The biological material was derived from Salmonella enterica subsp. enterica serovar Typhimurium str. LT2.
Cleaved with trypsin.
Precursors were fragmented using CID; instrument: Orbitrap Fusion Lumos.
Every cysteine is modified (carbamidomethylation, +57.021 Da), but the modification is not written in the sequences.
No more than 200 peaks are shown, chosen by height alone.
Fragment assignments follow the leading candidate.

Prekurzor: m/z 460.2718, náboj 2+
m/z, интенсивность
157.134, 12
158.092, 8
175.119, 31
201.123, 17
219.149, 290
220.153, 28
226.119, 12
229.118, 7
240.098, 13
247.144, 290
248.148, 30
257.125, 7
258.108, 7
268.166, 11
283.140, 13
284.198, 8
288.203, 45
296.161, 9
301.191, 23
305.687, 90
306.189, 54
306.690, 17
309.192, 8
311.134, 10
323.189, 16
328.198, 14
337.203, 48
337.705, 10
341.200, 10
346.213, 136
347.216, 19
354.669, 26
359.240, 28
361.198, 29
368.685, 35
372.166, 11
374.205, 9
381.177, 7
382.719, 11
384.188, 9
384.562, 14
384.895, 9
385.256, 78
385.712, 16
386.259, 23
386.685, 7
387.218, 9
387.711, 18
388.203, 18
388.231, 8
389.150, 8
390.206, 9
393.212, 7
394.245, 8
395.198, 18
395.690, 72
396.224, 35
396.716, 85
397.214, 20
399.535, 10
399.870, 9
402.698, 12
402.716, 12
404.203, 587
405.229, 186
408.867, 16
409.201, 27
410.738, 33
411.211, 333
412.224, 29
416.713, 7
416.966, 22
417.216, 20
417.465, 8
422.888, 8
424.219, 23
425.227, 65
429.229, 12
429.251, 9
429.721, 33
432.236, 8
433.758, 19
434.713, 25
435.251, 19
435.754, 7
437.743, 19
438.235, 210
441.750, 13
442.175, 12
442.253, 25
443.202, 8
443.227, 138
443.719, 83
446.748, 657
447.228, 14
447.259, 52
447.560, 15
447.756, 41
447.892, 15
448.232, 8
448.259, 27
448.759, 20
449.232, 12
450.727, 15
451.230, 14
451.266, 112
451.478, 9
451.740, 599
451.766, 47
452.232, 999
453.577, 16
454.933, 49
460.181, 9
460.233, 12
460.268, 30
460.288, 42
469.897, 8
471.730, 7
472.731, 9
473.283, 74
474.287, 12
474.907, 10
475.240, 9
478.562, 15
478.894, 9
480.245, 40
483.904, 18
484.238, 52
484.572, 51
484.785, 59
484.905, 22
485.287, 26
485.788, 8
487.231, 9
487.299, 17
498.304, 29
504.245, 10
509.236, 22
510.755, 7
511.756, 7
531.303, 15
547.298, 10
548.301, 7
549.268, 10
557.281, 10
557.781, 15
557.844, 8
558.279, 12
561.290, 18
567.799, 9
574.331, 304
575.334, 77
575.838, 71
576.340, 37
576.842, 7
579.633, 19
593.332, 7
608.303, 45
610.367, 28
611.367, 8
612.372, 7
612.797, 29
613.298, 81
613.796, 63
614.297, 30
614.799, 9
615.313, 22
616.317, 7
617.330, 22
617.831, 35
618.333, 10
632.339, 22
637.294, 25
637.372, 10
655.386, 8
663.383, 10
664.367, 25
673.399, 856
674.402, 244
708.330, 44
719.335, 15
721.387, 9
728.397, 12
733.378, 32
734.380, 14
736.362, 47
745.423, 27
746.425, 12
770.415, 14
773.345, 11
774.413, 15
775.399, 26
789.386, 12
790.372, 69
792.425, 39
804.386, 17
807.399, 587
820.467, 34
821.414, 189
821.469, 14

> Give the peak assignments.
158.092 (y1-NH3), 175.119 (y1), 219.149 (a2), 220.153 (a2 isotope), 247.144 (b2), 248.148 (b2 isotope), 288.203 (y2), 328.198 (b3-H2O), 337.203 (y6^2+), 337.705 (y6^2+ isotope), 346.213 (b3), 347.216 (b3 isotope), 359.240 (y3), 410.738 (y7^2+), 429.251 (b4-H2O), 447.259 (b4), 451.266 (precursor-H2O^2+), 451.766 (precursor-H2O^2+ isotope), 460.268 (precursor^2+), 473.283 (y4), 474.287 (y4 isotope), 574.331 (y5), 575.334 (y5 isotope), 576.340 (y5 2nd isotope), 615.313 (b6-NH3), 616.317 (b6-NH3 isotope), 632.339 (b6), 655.386 (y6-H2O), 673.399 (y6), 674.402 (y6 isotope), 728.397 (b7-NH3), 745.423 (b7), 746.425 (b7 isotope), 820.467 (y7), 821.469 (y7 isotope)

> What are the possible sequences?
VFVTNALR
Estimated confidence: 0.99